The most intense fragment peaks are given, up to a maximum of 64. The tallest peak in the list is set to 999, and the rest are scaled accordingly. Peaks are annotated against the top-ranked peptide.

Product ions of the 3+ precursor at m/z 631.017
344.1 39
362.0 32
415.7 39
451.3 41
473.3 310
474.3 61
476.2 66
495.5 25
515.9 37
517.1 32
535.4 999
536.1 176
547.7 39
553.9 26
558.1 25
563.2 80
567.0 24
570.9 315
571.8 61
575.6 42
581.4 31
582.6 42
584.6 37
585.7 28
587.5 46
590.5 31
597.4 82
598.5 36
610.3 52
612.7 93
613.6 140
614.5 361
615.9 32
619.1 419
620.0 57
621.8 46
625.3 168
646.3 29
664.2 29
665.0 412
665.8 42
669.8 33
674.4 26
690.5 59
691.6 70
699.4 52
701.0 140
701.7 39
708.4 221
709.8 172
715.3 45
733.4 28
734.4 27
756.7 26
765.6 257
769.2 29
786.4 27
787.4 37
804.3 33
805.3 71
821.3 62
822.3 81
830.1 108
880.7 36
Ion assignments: 473.3 y2 +PK(+229.16), 535.4 y6^2, 570.9 y7^2 +A, 614.5 y8^2 +S, 665.0 y9^2 +T, 708.4 y10^2 +S, 765.6 y11^2 +N, 830.1 y12^2 +E, 476.2 b4, 563.2 b5 +S, 664.2 b6 +T, 822.3 b8 +SA, 709.8 b12^2, 701.0 b12-H2O^2, 625.3 precursor-H2O^3, 474.3 y2+i
Assignment: MTENSTSAPAAK(+229.16)PK(+229.16)
How sure: confident, 99%
Other possibilities: n/a
PTMs: a TMT 6/10/11-plex tag on K12 and a TMT 6/10/11-plex tag on K14; Theoretical neutral mass: 1890.0286 Da; Explained intensity: 59%; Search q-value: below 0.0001; Protein match: Histone H1.0 (H1-0, P07305); Residues: 1-14; Protein's organism: Homo sapiens; Stretches of unproven order: M1-T2, P9-K12, P13-K14

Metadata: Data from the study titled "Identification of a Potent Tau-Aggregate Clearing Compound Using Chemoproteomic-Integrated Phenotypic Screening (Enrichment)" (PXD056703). Sample source (organism): Homo sapiens. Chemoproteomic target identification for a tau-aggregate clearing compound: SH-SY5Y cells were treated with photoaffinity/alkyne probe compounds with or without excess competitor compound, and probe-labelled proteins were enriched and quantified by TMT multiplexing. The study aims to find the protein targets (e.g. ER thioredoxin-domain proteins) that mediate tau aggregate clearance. The sample: strain: SH-SY5Y; material: cell lysate; extract: streptavidin enrichment of probe-labelled proteins. Digestion: trypsin. Acquisition: CID on Orbitrap Fusion Lumos. Low-resolution MS/MS; allow 0.5 m/z on fragment masses.